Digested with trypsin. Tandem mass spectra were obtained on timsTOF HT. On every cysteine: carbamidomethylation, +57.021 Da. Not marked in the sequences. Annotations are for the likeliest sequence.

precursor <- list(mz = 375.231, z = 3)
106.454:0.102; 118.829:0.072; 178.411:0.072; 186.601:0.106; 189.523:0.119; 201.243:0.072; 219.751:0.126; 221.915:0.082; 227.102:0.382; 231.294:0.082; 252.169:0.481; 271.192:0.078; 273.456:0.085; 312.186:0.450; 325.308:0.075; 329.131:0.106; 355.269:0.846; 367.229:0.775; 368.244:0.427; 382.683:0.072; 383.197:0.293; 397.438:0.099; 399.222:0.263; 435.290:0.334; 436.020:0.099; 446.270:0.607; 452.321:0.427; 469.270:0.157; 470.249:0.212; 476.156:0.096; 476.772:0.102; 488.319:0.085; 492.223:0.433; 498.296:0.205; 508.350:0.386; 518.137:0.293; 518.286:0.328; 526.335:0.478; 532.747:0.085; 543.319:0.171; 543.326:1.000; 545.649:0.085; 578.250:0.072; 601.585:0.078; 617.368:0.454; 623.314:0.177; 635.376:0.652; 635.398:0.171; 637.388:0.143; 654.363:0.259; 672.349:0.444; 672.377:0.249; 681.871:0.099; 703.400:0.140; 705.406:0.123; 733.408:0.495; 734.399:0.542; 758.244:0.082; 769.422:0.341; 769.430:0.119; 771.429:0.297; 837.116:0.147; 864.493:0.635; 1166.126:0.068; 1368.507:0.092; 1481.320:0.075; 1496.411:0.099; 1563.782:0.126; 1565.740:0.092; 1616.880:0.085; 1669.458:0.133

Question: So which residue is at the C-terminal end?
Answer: Lysine, written K.

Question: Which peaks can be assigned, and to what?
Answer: {"b3": 355.27, "b4-NH3": 435.29, "y3": 446.27, "b4": 452.32, "y4": 543.33, "PEPWI internal": 623.31, "y5-H2O": 654.36, "y6": 769.42, "b7": 864.49}

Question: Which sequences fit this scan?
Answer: LKLPEPWIK - 95%